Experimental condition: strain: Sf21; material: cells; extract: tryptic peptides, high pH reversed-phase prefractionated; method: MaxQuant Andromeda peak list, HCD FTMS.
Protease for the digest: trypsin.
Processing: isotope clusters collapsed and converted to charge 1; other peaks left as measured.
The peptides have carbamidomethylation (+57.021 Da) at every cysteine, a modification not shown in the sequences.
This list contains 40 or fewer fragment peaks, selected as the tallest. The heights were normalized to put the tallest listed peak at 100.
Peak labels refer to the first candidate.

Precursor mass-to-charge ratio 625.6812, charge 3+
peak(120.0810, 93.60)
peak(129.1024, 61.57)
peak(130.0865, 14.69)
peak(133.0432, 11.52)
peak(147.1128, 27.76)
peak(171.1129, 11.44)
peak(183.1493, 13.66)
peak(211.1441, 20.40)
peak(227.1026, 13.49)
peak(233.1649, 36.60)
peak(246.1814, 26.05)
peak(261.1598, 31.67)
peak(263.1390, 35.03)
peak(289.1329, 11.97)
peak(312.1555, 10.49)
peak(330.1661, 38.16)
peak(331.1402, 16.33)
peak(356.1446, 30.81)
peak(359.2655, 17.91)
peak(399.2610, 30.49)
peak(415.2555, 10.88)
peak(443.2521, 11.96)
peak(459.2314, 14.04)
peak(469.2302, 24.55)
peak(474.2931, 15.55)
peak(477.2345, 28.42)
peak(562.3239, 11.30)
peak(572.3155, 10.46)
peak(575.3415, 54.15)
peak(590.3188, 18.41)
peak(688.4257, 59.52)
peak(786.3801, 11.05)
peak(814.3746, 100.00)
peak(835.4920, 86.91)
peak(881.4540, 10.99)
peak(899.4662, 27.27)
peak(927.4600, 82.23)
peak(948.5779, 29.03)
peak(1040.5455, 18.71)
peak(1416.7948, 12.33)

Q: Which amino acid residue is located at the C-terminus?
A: K, that is, lysine.

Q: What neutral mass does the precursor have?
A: The expression (m/z − 1.00728) × 3 evaluates to 1874.022 Da.

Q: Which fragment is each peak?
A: 147.11 (y1 +K); 246.18 (y2 +V); 359.27 (y3 +I); 474.29 (y4 +D); 575.34 (y5 +T); 688.43 (y6 +L); 835.49 (y7 +F); 948.58 (y8 +L); 1416.79 (y12); 171.11 (b2 +IG); 331.14 (b3 +C); 814.37 (b7); 927.46 (b8 +I); 1040.55 (b9 +L); 129.10 (y1-18); 130.09 (y1-17); 786.38 (a7); 899.47 (a8); 227.10 (internal PE); 233.16 (internal LF-28); 261.16 (internal LF); 289.13 (internal CK); 312.16 (internal LTD-18); 330.17 (internal LTD); 356.14 (internal PEE); 443.25 (internal LTDI); 469.23 (internal PEEI); 477.23 (internal FLTD); 120.08 (imm. F); 133.04 (imm. C(cam))

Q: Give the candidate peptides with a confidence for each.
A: IGCKPEEILFLTDIVK
Estimated probability: 99%
Competing matches: none found

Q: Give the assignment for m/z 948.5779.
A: You are looking at y8 at m/z 948.5779, which corresponds to the last 8 residues (LFLTDIVK), charge 1+.

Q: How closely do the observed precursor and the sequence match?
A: We calculate m/z 625.6814, so the error is -0.3 ppm.

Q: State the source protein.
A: Claspin (LOC118275288, A0A9R0EW23, Spodoptera frugiperda), residues 1615 to 1630; the same sequence is also encoded elsewhere (other genes: 1).

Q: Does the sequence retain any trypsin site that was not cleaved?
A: No site was missed.